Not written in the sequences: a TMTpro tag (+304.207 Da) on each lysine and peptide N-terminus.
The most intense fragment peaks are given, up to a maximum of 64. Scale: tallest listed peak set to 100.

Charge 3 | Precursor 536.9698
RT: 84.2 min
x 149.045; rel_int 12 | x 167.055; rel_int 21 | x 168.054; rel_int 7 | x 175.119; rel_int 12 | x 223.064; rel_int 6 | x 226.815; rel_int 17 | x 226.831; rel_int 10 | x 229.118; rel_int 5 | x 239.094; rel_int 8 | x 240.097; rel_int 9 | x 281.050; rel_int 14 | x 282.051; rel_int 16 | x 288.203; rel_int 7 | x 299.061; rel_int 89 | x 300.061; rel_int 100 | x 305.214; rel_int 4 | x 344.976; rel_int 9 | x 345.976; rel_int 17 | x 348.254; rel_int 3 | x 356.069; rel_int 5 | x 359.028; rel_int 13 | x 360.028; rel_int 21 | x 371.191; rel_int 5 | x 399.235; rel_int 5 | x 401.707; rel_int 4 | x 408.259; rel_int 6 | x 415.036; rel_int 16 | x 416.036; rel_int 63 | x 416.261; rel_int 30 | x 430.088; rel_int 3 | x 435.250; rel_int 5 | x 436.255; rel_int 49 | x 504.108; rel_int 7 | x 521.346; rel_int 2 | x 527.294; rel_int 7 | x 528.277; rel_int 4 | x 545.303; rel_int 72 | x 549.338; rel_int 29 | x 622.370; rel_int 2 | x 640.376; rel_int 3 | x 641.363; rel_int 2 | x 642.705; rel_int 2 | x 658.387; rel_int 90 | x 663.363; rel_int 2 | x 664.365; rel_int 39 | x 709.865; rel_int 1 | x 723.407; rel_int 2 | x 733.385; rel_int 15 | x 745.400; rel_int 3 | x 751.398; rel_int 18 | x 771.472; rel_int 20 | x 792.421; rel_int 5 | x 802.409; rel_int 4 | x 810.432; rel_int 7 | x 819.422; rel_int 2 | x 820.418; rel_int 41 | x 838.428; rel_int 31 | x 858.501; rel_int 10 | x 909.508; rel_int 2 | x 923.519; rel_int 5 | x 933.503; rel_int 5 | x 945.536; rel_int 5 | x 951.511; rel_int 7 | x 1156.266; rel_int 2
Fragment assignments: 175.119 y1, 229.118 internal-LD, 288.203 y2, 305.214 cleaved tag, 371.191 internal-LEQ, 399.235 y3-NH3, 408.259 a1, 416.261 y3, 436.255 b1, 521.346 a2, 527.294 y4-H2O, 528.277 y4-NH3, 545.303 y4, 549.338 b2, 640.376 y5-H2O, 641.363 y5-NH3, 658.387 y5, 664.365 b3, 723.407 a4, 733.385 b4-H2O, 751.398 b4, 771.472 y6, 810.432 a5, 820.418 b5-H2O, 838.428 b5, 858.501 y7, 923.519 a6, 933.503 b6-H2O, 945.536 y8, 951.511 b6
Top candidate: MLDSSLLEQLR (99%)
Calculated monoisotopic mass: 1607.8877 Da
Precursor error: -0.1 ppm
Bond coverage: 10 of 10
Protein's organism: Bdellovibrio bacteriovorus
Residues whose order the peaks leave open: none

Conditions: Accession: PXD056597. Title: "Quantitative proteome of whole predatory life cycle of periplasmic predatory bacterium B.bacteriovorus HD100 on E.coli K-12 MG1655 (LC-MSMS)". The biological material was derived from Bdellovibrio bacteriovorus HD100. Recorded for this sample: strain: HD100 and K-12 MG1655; material: cell pellet; genotype: wild type; medium: Ca/HEPES buffer. The peptides come from proteins digested with trypsin. The data come from Orbitrap Fusion Lumos.